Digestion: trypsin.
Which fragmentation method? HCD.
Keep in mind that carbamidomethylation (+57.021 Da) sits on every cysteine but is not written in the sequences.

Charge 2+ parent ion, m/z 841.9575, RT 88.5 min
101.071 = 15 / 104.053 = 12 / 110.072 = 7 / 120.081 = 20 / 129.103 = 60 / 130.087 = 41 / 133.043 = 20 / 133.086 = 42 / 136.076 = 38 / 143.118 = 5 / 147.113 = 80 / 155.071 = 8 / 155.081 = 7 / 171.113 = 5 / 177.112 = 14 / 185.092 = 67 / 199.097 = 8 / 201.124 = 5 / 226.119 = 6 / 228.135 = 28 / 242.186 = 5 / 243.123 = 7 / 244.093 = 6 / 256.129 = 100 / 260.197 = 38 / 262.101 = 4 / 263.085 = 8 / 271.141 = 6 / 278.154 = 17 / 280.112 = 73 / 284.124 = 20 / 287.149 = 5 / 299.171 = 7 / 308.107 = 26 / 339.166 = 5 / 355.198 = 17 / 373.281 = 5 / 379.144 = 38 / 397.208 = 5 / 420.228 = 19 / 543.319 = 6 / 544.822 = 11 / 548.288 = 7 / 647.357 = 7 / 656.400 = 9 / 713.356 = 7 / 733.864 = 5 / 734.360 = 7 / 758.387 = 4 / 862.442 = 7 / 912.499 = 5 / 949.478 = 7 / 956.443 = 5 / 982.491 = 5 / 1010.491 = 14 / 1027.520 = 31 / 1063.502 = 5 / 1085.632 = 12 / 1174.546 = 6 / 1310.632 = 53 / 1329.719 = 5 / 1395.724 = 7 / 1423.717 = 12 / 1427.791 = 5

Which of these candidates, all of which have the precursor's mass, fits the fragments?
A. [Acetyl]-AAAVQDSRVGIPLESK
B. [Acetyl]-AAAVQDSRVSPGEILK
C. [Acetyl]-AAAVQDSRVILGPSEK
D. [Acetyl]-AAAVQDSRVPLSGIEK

[Acetyl]-AAAVQDSRVSPGEILK, listed as B. Matched b and y ion counts: 7 for A, 13 for B, 7 for C and 7 for D.

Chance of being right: 0.99
Matched peaks: 101.071: imm(Q), 129.103: y1-H2O+, 130.087: y1-NH3+, 143.118: int(AV-CO), 147.113: y1+, 155.081: int(PG), 171.113: int(AV), 185.092: b2+, 228.135: a3+, 242.186: y2-H2O+, 244.093: int(QD), 256.129: b3+, 260.197: y2+, 284.124: int(PGE), 299.171: int(AVQ), 355.198: b4+, 373.281: y3+, 397.208: int(PGEI), 543.319: y10++, 656.400: y6+, 1010.491: b10-NH3+, 1027.520: b10+, 1085.632: y10+, 1310.632: b13+, 1395.724: a14+, 1423.717: b14+, 1427.791: y13+